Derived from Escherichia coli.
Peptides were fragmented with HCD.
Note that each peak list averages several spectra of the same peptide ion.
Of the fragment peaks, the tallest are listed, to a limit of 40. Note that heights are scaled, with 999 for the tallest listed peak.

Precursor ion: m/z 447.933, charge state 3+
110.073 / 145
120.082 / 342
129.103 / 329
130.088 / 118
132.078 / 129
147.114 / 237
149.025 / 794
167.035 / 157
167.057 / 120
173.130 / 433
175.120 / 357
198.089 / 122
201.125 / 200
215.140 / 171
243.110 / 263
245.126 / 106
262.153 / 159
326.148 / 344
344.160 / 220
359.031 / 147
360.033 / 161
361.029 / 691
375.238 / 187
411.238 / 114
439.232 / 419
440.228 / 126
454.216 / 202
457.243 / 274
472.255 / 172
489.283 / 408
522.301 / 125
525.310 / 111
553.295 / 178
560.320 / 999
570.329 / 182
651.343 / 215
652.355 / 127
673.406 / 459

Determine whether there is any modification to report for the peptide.
Yes. To be listed: carbamidomethylation on the N-terminus.

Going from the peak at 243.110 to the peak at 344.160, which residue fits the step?
The gap comes to 101.050. The residue that fits is threonine (T), residue mass 101.048.

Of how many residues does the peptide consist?
It has 12 residues.

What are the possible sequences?
  [Carbamidomethyl]-GQTLLVIANLSR 99%

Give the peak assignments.
560.320 y5; 673.406 y6; 173.130 internal LS-CO; 439.232 b4-H2O; 489.283 y4; 175.120 y1; 326.148 b3-H2O; 457.243 b4; 243.110 b2; 344.160 b3; 201.125 internal LS; 375.238 y3; 570.329 b5; 472.255 y4-NH3; 215.140 internal TL; 262.153 y2; 440.228 b4-H2O iso1; 245.126 y2-NH3

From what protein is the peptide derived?
Trehalose-6-phosphate hydrolase (treC, P28904), residues 496 to 507.

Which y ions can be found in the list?
y1, y2, y3, y4, y5 and y6.

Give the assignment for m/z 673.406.
The m/z 673.406 peak is y6, meaning the last 6 residues (IANLSR), charge 1+.

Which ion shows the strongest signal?
What appears at m/z 560.320 is y5, namely the last 5 residues (ANLSR), charge 1+.